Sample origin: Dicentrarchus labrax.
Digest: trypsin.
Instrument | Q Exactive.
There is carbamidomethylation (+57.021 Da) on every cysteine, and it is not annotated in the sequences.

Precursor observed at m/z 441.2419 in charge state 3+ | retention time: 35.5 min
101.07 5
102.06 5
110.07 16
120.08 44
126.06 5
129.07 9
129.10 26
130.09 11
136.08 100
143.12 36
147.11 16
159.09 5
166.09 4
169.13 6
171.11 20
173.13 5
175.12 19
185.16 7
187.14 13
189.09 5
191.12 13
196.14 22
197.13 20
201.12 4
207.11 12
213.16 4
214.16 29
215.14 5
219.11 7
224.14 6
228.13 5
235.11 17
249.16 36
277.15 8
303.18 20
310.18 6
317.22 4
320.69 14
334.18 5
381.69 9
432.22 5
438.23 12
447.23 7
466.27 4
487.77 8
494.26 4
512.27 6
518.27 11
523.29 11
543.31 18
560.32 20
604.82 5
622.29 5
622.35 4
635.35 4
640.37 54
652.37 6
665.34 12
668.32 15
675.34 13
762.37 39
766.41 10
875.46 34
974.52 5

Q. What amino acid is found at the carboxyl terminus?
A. Arginine, written R.

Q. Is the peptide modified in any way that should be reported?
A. No, there is none to report.

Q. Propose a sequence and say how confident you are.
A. LYAVLSDKEQR 99%

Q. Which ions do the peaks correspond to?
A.
136.08 → imm Y
762.37 → y6
249.16 → a2
875.46 → y7
560.32 → y4
303.18 → y2
175.12 → y1
675.34 → y5
438.23 → y7(2+)
523.29 → y9(2+)
381.69 → y6(2+)
277.15 → b2
487.77 → y8(2+)
101.07 → imm Q
334.18 → internal YAV
432.22 → y3
974.52 → y8
604.82 → y10(2+)
102.06 → imm E